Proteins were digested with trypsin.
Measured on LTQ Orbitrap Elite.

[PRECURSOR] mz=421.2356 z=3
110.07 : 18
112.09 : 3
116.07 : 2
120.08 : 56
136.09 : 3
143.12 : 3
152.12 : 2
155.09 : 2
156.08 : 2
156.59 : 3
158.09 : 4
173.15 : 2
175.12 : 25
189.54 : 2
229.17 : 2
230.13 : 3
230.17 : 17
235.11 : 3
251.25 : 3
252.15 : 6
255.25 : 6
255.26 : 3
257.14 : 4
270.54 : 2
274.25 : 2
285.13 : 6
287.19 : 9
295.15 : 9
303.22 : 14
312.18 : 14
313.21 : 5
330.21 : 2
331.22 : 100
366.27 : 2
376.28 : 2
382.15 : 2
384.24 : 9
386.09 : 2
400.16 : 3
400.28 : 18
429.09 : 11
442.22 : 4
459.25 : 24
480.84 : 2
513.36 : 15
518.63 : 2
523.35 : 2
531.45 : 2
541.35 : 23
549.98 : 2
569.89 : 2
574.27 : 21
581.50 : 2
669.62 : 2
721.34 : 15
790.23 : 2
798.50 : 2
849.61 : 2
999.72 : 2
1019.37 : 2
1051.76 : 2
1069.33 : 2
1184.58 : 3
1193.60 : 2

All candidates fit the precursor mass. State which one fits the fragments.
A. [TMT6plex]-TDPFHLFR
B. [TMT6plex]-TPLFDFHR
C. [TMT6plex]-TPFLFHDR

Answer: B ([TMT6plex]-TPLFDFHR).

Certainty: confident, 99%
Peaks accounted for:
y1	175.12
y2	312.18
y2²⁺	156.59
y3	459.25
y3²⁺	230.13
y4	574.27
y5	721.34
b1	331.22
b3	541.35
y1-NH3	158.09
y2-NH3	295.15
y3-NH3	442.22
b3-H2O	523.35
a1	303.22
a2	400.28
a3	513.36
int(FH-CO)	257.14
int(FH)	285.13
int(DFH)	400.16
Imm-H	110.07
Imm-R-NH3	112.09
Imm-F	120.08
cleaved tag	230.17